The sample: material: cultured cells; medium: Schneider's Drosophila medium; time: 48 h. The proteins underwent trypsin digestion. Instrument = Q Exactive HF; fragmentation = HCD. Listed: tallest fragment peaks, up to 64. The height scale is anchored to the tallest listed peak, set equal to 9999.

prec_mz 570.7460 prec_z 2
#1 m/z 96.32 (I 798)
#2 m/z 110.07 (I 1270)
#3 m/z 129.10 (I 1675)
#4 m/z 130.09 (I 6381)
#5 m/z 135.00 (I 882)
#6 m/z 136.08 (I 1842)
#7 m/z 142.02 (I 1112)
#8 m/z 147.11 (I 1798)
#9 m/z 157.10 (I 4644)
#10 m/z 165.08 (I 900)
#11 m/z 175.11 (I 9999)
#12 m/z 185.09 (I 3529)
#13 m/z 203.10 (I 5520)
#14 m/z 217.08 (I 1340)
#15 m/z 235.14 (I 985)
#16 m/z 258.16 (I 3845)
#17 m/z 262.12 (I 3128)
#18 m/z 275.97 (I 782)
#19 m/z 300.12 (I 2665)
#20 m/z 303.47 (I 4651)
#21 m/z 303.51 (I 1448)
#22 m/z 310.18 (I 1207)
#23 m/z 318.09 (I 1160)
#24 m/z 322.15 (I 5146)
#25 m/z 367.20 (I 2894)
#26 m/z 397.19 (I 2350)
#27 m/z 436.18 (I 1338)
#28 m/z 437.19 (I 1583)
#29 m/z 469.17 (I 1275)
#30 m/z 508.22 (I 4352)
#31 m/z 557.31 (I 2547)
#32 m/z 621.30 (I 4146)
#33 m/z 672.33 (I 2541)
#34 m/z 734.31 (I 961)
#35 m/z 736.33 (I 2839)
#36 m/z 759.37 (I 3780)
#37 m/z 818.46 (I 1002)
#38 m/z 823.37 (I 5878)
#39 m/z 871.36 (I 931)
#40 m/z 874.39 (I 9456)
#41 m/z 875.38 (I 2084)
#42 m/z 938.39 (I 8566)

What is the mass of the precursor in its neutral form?
Applying (m/z − 1.00728) × 2 yields 1139.477 Da.

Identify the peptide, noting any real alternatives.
{"TTDSDLADM(+15.99)R": "secure"}

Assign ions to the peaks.
322.15 y2 +M(+15.99)R | 437.19 y3 +D | 508.22 y4 +A | 621.30 y5 +L | 736.33 y6 +D | 823.37 y7 +S | 938.39 y8 +D | 203.10 b2 +TT | 258.16 y2-CH4SO | 557.31 y5-CH4SO | 672.33 y6-CH4SO | 874.39 y8-CH4SO | 185.09 b2-H2O | 300.12 b3-H2O | 175.11 a2 | 217.08 int TD | 318.09 int DSD

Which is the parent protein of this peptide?
Bifunctional purine biosynthesis protein ATIC (BEST:GH11240, Q9VC18), residues 80 to 89.

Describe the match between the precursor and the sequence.
The theoretical m/z is 570.7455, which gives an error of +0.9 ppm.

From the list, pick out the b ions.
b2.

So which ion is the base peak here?
At m/z 175.11 the ion is a2, which denotes the first 2 residues (TT), charge 1+, minus CO.